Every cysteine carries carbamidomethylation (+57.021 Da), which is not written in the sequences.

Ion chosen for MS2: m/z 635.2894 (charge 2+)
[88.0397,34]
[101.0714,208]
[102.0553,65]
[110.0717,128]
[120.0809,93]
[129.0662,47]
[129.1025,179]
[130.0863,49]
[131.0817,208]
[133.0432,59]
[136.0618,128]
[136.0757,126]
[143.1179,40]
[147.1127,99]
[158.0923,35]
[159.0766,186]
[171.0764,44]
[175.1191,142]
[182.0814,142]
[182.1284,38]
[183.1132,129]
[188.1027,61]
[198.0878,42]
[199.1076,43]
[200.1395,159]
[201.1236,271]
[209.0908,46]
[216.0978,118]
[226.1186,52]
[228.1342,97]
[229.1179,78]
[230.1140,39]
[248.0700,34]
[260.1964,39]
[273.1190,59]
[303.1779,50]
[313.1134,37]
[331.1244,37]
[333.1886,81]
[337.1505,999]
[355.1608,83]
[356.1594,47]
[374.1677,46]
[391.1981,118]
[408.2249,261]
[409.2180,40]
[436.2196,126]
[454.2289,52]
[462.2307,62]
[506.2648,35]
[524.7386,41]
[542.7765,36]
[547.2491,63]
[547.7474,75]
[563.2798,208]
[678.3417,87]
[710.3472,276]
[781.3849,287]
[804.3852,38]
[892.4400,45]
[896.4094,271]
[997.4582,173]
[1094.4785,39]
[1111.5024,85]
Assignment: SANTDAFTESAR
Match confidence: 99%
Alternative assignments: nothing close
Calculated mass: 1268.5633 Da; Precursor mass error: +0.7 ppm; Explained intensity: 38%; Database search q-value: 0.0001; Organism: Giardia intestinalis; Measured neutral mass: 1268.564 Da; Residues the ladder does not order: S1-A2, S10-A11
Peaks accounted for:
88.0397 imm D
102.0553 imm E
120.0809 imm F
131.0817 a2
158.0923 y1-NH3
159.0766 b2
175.1191 y1
273.1190 b3
313.1134 NTD-H2O internal
331.1244 NTD internal
333.1886 y3
356.1594 b4-H2O
374.1677 b4
391.1981 y7++
462.2307 y4
547.2491 y10-H2O++
547.7474 y10-NH3++
563.2798 y5
710.3472 y6
781.3849 y7
896.4094 y8
997.4582 y9
1094.4785 y10-NH3
1111.5024 y10

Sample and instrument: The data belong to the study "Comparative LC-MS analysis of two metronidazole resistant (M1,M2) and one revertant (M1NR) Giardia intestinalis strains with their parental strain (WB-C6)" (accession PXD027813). The sample was sourced from Giardia lamblia ATCC 50803. Recorded for this sample: material: trophozoite cells; medium: TYI-S-33; strain: WB-C6; genotype: parental, metronidazole sensitive. The digesting enzyme was trypsin. Instrument: Q Exactive Plus (fragmentation by HCD).